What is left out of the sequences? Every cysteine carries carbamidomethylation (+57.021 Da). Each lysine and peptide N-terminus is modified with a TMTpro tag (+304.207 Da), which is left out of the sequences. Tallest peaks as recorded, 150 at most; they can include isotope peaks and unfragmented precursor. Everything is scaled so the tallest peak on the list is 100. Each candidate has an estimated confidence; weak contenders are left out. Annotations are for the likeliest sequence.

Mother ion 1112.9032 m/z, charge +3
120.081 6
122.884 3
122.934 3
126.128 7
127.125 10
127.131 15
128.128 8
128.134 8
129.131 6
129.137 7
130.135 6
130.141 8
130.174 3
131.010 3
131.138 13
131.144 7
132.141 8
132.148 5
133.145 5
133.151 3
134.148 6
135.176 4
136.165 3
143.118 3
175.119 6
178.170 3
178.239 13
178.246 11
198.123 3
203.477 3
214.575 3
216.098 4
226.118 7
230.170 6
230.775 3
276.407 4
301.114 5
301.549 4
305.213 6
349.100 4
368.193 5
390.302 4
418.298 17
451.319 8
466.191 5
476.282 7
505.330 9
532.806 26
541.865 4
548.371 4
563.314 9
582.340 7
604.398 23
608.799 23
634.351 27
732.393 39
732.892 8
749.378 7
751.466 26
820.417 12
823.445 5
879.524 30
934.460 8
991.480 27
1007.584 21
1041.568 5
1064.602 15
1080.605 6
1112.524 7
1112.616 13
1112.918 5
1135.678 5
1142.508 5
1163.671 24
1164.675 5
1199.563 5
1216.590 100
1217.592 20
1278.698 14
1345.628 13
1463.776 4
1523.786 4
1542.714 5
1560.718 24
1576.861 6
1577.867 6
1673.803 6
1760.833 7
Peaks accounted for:
175.119  y1
476.282  y4
563.314  y5
634.351  y6
749.378  y7
820.417  y8
934.460  y9
991.480  y10
1216.590  y12
608.799  y12^2
1345.628  y13
1560.718  y15
1673.803  y16
1760.833  y17
418.298  b1
505.330  b2
604.398  b3
751.466  b4
879.524  b5
1007.584  b6
1064.602  b7
1163.671  b8
1278.698  b9
1463.776  b11
1576.861  b12
1199.563  y12-17
1542.714  y15-18
390.302  a1
1135.678  a8
198.123  internal PQ-28
216.098  internal SQ
226.118  internal PQ
301.114  internal DQG
120.081  Imm-F
305.213  whole tag
126.128  reporter ion
127.125  reporter ion
127.131  reporter ion
128.128  reporter ion
128.134  reporter ion
129.131  reporter ion
129.137  reporter ion
130.135  reporter ion
130.141  reporter ion
131.138  reporter ion
131.144  reporter ion
132.141  reporter ion
132.148  reporter ion
133.145  reporter ion
133.151  reporter ion
134.148  reporter ion
1164.675  b8+i
1217.592  y12+i
1577.867  b12+i
Sequence: LSVFQQGVDQGLSLSQEPQGNADASSLTR (99%)
Precursor error: -1.2 ppm
Cleavages seen: 23 of 28
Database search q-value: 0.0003

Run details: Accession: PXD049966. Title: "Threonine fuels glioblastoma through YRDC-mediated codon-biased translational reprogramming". Source species: Homo sapiens. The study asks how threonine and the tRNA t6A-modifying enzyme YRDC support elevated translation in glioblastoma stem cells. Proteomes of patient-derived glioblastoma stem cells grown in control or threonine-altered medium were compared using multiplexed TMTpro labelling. Recorded for this sample: strain: GSC456; material: glioblastoma stem cells; health: glioblastoma; fraction: 04. Enzyme used for proteolysis: trypsin. MS/MS on Orbitrap Fusion Lumos, fragmentation by HCD.